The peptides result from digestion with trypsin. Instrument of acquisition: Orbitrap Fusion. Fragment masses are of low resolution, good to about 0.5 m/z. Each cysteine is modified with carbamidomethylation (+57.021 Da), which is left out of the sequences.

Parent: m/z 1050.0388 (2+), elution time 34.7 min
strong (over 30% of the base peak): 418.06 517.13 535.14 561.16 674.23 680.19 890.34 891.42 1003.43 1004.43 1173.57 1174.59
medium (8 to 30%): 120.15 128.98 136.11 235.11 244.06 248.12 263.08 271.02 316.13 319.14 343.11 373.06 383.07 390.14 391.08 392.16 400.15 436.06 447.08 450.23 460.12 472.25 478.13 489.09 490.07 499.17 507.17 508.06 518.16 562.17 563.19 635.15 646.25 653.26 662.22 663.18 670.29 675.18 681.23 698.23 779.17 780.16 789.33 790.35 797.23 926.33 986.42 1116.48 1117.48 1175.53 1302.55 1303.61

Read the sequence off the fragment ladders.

Converting the precursor at m/z 1050.0388 (2+) to neutral mass gives 2098.063 Da.

y ladder, read from the C-terminal end, beginning with water plus a proton (19.018):
y2 248.12: +229.10 = perhaps D + N, or K/Q + T (order unknown)
y3 319.14: +71.02 = A
y4 447.08: +127.94 = K/Q
y5 561.16: +114.08 = N
y6 674.23: +113.07 = L/I
y7 789.33: +115.10 = D
y8 890.34: +101.01 = T
y9 1003.43: +113.09 = L/I
y10 1116.48: +113.05 = L/I
y11 1173.57: +57.09 = G
y12 1302.55: +128.98 = E
Gap from the last y ion to MH+: 796.52 = a gap that this step does not resolve

Starting from a proton (1.007), the b series reads from the N-terminus:
b 436.06: +435.05 = a gap that this step does not resolve
b 535.14: +99.08 = V
b 698.23: +163.09 = Y
b 797.23: +99.00 = V
b 926.33: +129.10 = E

From these steps alone: [gap 435.05]VYVEGLLTDLN(K/Q)A[gap 229.10]. L stands for leucine or isoleucine, which have the same mass.

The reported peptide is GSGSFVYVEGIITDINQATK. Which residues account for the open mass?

GSGSF accounts for the 435.05 gap (calc. 435.175).
TK accounts for the 229.10 gap (calc. 229.143).
Peptide mass: 2098.058 Da (calculated).

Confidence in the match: 0.99
Matched peaks: 128.98 = y1-H2O | 136.11 = immonium Y | 248.12 = y2 | 271.02 = b4-H2O | 319.14 = y3 | 418.06 = b5-H2O | 436.06 = b5 | 447.08 = y4 | 507.17 = a6 | 517.13 = b6-H2O | 518.16 = b6-H2O isotope | 535.14 = b6 | 561.16 = y5 | 562.17 = y5 isotope | 670.29 = a7 | 674.23 = y6 | 675.18 = y6 isotope | 680.19 = b7-H2O | 681.23 = b7-H2O isotope | 698.23 = b7 | 779.17 = b8-H2O | 780.16 = b8-H2O isotope | 789.33 = y7 | 797.23 = b8 | 890.34 = y8 | 891.42 = y8 isotope | 926.33 = b9 | 986.42 = y9-NH3 | 1003.43 = y9 | 1004.43 = y9 isotope | 1116.48 = y10 | 1117.48 = y10 isotope | 1173.57 = y11 | 1174.59 = y11 isotope | 1302.55 = y12